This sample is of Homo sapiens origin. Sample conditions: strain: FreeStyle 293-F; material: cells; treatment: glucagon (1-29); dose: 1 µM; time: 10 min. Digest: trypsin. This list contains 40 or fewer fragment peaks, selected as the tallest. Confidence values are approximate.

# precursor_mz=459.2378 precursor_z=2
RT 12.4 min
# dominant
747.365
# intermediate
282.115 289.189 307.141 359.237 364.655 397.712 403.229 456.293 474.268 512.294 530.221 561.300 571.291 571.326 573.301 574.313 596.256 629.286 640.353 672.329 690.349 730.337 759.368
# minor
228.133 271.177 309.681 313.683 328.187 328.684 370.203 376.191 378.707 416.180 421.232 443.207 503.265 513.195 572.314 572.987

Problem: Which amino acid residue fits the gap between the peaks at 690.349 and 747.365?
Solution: The gap comes to 57.016. The residue that fits is glycine (G), residue mass 57.021.

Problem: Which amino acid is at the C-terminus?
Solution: K, lysine.

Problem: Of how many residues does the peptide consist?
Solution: Its length is 9 residues.

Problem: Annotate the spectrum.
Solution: 289.189 is y3, 403.229 is y4, 474.268 is y5, 561.300 is y6, 690.349 is y7, 747.365 is y8, 228.133 is b2, 629.286 is b6, 271.177 is y3-H2O, 672.329 is y7-H2O, 730.337 is y8-NH3

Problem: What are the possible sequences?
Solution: [+57.0215]-LGESANAAK
Match confidence: 85%
Not ruled out: something unlisted 15%

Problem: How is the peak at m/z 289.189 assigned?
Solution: The ion y3 gives the peak at m/z 289.189; it corresponds to the last 3 residues (AAK), charge 1+.

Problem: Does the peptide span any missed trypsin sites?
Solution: Missed cleavages: none.